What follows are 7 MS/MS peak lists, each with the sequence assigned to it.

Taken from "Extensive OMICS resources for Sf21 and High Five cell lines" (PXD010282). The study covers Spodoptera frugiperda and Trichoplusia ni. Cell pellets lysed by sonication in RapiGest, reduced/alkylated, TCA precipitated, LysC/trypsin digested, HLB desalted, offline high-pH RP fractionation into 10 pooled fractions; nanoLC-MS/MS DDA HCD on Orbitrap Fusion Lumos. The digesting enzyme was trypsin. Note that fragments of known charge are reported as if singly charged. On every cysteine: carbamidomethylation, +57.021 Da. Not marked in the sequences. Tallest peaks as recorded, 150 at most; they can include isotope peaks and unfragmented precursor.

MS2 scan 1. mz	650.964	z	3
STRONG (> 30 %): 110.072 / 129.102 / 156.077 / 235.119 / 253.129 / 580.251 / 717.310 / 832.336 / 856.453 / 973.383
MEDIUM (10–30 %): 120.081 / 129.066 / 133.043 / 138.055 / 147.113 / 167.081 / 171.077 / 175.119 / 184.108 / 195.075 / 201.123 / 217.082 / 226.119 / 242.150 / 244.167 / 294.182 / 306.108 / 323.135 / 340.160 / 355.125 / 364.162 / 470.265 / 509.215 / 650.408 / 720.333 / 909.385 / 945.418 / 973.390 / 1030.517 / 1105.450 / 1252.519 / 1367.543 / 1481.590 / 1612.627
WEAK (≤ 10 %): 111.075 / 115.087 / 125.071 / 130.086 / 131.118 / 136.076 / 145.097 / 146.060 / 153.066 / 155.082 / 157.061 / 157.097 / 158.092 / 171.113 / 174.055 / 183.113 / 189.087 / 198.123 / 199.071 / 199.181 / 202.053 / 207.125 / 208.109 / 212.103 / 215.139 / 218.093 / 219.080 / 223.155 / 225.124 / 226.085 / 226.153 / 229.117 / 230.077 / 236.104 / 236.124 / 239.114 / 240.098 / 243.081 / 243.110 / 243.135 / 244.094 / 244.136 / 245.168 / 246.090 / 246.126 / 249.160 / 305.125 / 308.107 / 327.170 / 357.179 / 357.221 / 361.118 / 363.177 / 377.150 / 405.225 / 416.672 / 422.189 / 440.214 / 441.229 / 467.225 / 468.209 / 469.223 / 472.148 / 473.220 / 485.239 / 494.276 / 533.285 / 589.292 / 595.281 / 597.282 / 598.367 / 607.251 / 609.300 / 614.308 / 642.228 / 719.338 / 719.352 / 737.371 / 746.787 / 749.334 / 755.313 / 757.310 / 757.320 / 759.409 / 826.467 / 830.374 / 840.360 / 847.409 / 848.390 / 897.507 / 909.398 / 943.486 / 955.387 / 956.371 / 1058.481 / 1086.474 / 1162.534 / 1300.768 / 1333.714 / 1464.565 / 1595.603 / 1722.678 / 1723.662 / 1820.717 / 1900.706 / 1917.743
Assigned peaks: y1 (156.077); y2 (253.129); y4 (494.276); y5 (609.300); b2 (219.080); b4 (469.223); b5 (597.282); b6 (757.310); b8 (973.390); b9 (1086.474); y2-H2O (235.119); y3-H2O (363.177); y3-NH3 (364.162); y6-H2O (719.352); y6-NH3 (720.333); y7-H2O (847.409); y7-NH3 (848.390); b2-CH4SO (155.082); b4-CH4SO (405.225); b5-CH4SO (533.285); b5-NH3 (580.251); b8-CH4SO (909.385); b8-H2O (955.387); b8-NH3 (956.371); a4 (441.229); a9 (1058.481); int. DIQ (357.179); int. DIQQ (485.239); immonium H (110.072); immonium C(cam) (133.043); immonium H iso1 (111.075); y2-H2O iso1 (236.124)
Likeliest peptide: AM[+15.9949]LHQCTDIQQDLQPH [high]
Chemical formula: C80H127N25O28S2

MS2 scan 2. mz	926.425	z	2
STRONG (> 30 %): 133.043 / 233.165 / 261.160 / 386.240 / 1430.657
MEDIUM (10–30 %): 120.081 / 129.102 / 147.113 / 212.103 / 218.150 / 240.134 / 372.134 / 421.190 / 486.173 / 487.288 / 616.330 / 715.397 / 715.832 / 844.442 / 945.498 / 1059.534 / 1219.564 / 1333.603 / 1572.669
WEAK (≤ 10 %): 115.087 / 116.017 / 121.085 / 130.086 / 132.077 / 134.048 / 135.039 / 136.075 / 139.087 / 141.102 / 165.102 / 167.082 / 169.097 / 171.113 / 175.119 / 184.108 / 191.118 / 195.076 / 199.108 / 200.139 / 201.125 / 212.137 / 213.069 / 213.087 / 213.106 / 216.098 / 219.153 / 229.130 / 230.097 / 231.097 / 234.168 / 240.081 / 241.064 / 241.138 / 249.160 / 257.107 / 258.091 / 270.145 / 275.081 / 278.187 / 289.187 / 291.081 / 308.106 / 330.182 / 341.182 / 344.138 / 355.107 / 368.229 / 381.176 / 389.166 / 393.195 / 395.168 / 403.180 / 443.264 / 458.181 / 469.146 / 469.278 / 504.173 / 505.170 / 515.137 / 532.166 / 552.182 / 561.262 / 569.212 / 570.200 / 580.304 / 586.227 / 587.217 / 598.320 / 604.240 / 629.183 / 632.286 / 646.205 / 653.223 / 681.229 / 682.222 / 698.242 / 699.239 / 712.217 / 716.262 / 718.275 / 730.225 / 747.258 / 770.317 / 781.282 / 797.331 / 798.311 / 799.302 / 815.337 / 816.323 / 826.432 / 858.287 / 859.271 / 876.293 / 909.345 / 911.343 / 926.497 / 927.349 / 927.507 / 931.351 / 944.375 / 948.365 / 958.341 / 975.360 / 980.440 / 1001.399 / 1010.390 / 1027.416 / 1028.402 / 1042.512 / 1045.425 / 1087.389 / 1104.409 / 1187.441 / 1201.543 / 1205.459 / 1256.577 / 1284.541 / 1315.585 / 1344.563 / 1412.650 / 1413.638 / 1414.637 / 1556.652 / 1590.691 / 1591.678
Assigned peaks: y1 (147.113); y2 (218.150); y3 (289.187); y4 (386.240); y5 (487.288); y6 (616.330); y7 (715.397); y8 (844.442); y9 (945.498); y10 (1059.534); y11 (1219.564); y12 (1333.603); y13 (1430.657); y13²⁺ (715.832); y14 (1590.691); b2 (261.160); b3 (421.190); b5 (632.286); y1-H2O (129.102); y1-NH3 (130.086); y2-H2O (200.139); y2-NH3 (201.125); y4-H2O (368.229); y5-H2O (469.278); y6-H2O (598.320); y8-H2O (826.432); y10-NH3 (1042.512); y11-H2O (1201.543); y12-H2O (1315.585); y13-H2O (1412.650); y13-NH3 (1413.638); y14-H2O (1572.669); b3-H2O (403.180); a2 (233.165); a3 (393.195); int. PA-CO (141.102); int. PA (169.097); int. TP-CO (171.113); int. PN-CO (184.108); int. TP (199.108); int. PN (212.103); int. TE-H2O (213.087); int. NT (216.098); int. CP-CO (230.097); int. TE (231.097); int. PAA (240.134); int. CP (258.091); int. TPA (270.145); int. NC (275.081); int. FC (308.106); int. TPAA (341.182); int. CPN (372.134); int. PNCN (486.173); int. CNTE (505.170); int. CPNC (532.166); int. PNCNTE (716.262); immonium F (120.081); immonium C(cam) (133.043); immonium F iso1 (121.085); immonium C(cam) iso1 (134.048); y2 iso1 (219.153); a2 iso1 (234.168); int. PAA iso1 (241.138); y13-NH3 iso1 (1414.637)
Likeliest peptide: LFCPNCNTEVETPAAK with an M+1 precursor [high]
Chemical formula: C78H123N21O27S2

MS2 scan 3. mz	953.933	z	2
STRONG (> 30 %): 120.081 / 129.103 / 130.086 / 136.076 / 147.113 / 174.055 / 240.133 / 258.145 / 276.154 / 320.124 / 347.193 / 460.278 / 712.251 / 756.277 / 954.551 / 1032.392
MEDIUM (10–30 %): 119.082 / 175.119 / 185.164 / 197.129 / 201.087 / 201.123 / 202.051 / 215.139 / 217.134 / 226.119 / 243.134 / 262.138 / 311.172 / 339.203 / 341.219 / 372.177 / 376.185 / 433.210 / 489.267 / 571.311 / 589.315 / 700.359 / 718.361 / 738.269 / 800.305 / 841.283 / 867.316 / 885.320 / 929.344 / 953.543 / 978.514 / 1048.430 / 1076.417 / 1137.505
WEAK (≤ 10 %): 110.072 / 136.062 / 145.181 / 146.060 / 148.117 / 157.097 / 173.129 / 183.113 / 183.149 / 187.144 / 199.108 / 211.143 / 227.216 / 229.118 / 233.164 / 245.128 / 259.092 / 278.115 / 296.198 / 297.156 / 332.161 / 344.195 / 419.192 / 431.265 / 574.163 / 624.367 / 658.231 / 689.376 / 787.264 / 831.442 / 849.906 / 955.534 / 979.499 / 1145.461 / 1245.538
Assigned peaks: y1 (147.113); y2 (276.154); y3 (347.193); y4 (460.278); y5 (589.315); y6 (718.361); y7 (831.442); y8 (978.514); b2 (245.128); b7 (800.305); b8 (929.344); b9 (1076.417); y1-H2O (129.103); y1-NH3 (130.086); y2-H2O (258.145); y5-H2O (571.311); y6-H2O (700.359); a2 (217.134); int. LEE (372.177); immonium F (120.081); y1 iso1 (148.117)
Likeliest peptide: FPTTDVDEFLEELAEK and an aluminium ion in place of three protons (+23.958 Da), position not fixed by the fragments [fairly high]

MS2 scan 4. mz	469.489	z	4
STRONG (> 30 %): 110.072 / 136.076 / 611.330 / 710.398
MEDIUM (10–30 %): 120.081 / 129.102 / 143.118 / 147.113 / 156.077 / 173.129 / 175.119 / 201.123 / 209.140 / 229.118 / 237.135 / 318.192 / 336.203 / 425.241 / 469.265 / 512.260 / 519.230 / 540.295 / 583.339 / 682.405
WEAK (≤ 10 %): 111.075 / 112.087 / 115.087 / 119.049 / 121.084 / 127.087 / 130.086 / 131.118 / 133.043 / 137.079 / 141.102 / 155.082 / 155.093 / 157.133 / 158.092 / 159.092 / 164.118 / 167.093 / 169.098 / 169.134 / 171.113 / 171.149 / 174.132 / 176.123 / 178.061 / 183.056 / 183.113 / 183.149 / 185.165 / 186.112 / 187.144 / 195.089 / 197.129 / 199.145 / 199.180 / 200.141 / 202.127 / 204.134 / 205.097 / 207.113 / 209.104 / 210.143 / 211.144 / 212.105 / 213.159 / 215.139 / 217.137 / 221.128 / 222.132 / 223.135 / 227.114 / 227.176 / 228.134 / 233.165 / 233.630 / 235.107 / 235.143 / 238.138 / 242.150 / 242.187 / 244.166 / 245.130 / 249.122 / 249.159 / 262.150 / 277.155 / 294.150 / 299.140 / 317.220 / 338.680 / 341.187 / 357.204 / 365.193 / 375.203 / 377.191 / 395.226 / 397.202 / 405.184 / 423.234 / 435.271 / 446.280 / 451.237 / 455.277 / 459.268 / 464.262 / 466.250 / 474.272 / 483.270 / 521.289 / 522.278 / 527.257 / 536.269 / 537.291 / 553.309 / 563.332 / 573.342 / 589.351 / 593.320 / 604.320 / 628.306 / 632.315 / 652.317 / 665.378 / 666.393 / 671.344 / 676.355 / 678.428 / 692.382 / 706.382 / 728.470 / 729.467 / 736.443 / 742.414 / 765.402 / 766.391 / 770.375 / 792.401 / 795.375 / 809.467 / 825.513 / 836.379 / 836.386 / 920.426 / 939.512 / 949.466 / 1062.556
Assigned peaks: y1 (156.077); y2 (227.114); y6 (676.355); y6²⁺ (338.680); y7 (836.386); y8 (949.466); y9 (1062.556); b2 (229.118); b4²⁺ (212.105); y2-H2O (209.104); b4-H2O (405.184); b5-H2O (519.230); b6-H2O (632.315); b7-H2O (795.375); a2 (201.123); immonium H (110.072); immonium C(cam) (133.043); immonium Y (136.076); immonium H iso1 (111.075); immonium Y iso1 (137.079); a2 iso1 (202.127)
Likeliest peptide: EVGHNIYILCHQLAAH [fairly high]
Chemical formula: C83H127N25O23S

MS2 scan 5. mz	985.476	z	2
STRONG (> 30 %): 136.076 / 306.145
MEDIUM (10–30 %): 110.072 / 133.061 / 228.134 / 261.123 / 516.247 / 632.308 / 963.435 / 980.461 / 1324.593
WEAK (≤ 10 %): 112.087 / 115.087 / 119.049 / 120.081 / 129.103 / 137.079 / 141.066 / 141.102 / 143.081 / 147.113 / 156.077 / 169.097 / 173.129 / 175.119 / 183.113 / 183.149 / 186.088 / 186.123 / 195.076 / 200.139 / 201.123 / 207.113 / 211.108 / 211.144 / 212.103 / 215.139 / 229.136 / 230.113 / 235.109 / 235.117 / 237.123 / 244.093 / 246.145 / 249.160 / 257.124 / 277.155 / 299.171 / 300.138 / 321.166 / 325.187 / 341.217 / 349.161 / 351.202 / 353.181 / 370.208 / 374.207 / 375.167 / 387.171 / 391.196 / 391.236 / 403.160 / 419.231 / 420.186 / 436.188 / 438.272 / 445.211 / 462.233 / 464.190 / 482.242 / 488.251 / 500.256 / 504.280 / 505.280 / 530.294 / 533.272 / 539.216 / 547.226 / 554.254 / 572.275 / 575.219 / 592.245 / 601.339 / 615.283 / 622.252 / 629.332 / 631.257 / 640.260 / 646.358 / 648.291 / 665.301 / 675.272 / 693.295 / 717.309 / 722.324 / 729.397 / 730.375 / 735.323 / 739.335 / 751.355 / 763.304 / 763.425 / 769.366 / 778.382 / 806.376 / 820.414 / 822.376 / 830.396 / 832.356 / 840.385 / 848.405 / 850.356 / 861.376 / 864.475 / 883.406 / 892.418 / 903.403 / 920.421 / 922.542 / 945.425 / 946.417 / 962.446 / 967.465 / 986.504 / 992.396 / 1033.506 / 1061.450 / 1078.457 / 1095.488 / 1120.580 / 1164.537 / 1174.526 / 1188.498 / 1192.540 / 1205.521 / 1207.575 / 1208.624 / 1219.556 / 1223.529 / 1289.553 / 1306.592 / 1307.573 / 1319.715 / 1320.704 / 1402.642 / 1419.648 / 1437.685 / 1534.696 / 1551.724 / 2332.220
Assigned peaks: y1 (133.061); y2 (246.145); y6 (632.308); y7 (769.366); y8 (883.406); y9 (980.461); y10 (1095.488); y12 (1324.593); y13 (1437.685); y14 (1551.724); b2 (143.081); b3 (306.145); b4 (419.231); b5 (533.272); b6 (646.358); y2-H2O (228.134); y6-NH3 (615.283); y7-H2O (751.355); y9-H2O (962.446); y9-NH3 (963.435); y10-NH3 (1078.457); y12-H2O (1306.592); y12-NH3 (1307.573); y14-NH3 (1534.696); b5-NH3 (516.247); b6-NH3 (629.332); b7-H2O (729.397); b7-NH3 (730.375); a2 (115.087); a4 (391.236); a5 (505.280); int. PA-CO (141.102); int. PA (169.097); int. SL-CO (173.129); int. SL-H2O (183.113); int. SL (201.123); int. AY-CO (207.113); int. PN (212.103); int. LT (215.139); int. TQ (230.113); int. AY (235.109); int. HP (235.117); int. QD (244.093); int. YL-CO (249.160); int. YL (277.155); int. PAM (300.138); int. LNL (341.217); int. PNH (349.161); int. PAMS (387.171); int. YLN (391.196); int. AYLN (462.233); int. DPNH (464.190); int. PAMSL (500.256); int. YLNL (504.280); int. PNHPAM (648.291); immonium H (110.072); immonium Y (136.076); immonium Y iso1 (137.079); y2-H2O iso1 (229.136)
Likeliest peptide: AAYLNLTQDPNHPAMSLN [high]
Chemical formula: C85H132N24O28S

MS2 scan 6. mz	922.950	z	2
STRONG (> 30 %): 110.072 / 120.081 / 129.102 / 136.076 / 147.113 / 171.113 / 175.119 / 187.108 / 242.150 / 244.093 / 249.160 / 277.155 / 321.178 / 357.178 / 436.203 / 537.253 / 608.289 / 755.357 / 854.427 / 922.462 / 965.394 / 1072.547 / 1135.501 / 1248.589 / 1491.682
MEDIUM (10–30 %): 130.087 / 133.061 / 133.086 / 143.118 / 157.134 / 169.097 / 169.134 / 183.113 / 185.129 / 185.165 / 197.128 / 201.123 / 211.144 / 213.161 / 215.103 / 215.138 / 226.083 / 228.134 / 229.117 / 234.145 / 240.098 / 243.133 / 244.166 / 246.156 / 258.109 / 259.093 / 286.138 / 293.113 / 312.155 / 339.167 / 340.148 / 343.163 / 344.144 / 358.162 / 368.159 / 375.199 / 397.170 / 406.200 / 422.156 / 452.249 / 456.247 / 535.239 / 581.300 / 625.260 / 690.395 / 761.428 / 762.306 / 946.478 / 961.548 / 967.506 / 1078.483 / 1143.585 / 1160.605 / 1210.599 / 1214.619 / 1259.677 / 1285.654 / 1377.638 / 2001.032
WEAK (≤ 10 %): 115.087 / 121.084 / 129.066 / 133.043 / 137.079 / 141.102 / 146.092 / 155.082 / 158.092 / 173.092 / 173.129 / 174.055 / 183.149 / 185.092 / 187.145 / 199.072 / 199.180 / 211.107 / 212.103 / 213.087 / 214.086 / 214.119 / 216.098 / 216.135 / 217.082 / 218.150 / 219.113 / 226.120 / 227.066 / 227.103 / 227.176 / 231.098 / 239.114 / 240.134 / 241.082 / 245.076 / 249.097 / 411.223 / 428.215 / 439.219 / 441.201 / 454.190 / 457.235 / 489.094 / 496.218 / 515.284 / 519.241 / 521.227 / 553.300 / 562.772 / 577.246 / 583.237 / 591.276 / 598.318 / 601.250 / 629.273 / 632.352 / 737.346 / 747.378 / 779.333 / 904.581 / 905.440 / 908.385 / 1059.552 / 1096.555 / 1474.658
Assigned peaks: y1 (175.119); y2 (246.156); y6 (632.352); y7 (747.378); y10 (1072.547); y11 (1143.585); y12 (1214.619); y13 (1285.654); b2 (171.113); y1-NH3 (158.092); b8-H2O (755.357); a2 (143.118); immonium C(cam) (133.043)
Likeliest peptide: GLQCTAAAPLDDMAALAR [fairly high]
Chemical formula: C76H129N23O26S2

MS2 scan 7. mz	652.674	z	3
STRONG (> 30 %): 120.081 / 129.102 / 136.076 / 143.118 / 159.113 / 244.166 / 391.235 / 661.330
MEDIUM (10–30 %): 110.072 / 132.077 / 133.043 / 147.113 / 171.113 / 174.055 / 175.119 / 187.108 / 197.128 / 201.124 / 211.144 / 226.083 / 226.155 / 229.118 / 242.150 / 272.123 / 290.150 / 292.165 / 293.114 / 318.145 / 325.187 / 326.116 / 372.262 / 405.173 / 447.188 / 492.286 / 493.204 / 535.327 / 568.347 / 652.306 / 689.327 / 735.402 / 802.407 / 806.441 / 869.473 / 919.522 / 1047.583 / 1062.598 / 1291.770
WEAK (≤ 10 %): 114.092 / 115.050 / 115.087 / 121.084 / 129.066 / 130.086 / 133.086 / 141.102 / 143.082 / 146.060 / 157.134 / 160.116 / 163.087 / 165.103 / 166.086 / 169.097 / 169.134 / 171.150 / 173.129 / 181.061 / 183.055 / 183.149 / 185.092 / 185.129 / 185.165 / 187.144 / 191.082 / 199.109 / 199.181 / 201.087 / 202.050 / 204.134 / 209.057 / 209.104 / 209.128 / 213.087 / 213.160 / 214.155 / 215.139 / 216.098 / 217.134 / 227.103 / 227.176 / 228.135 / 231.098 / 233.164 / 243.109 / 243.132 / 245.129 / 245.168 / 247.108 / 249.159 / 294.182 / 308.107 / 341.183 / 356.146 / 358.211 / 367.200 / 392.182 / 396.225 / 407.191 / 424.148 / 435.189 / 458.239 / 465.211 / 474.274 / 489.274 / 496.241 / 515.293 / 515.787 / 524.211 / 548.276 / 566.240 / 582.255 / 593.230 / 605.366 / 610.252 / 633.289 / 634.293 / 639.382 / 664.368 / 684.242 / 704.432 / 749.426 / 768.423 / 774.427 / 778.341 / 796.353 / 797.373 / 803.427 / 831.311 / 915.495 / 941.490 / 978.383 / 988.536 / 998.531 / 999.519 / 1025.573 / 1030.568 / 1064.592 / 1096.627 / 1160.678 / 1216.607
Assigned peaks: y1 (147.113); y2 (244.166); y3 (372.262); y4 (535.327); y5 (664.368); y6 (735.402); y7 (806.441); y8 (919.522); y9 (1047.583); y10 (1160.678); b2 (187.108); b3 (405.173); b5 (633.289); b6 (796.353); y1-H2O (129.102); y1-NH3 (130.086); y2-H2O (226.155); y9-NH3 (1030.568); y9-H2O²⁺ (515.293); y9-NH3²⁺ (515.787); b2-H2O (169.097); b6-H2O (778.341); a2 (159.113); int. AAE (272.123); int. VEY (392.182); int. AAEY (435.189); int. W[+31.9898]VE (447.188); int. W[+31.9898]VEY (610.252); immonium Y (136.076); a2 iso1 (160.116); y2 iso1 (245.168)
Likeliest peptide: SVW[+31.9898]VEYIQLAAEYKPK [fairly high]
Chemical formula: C92H138N20O27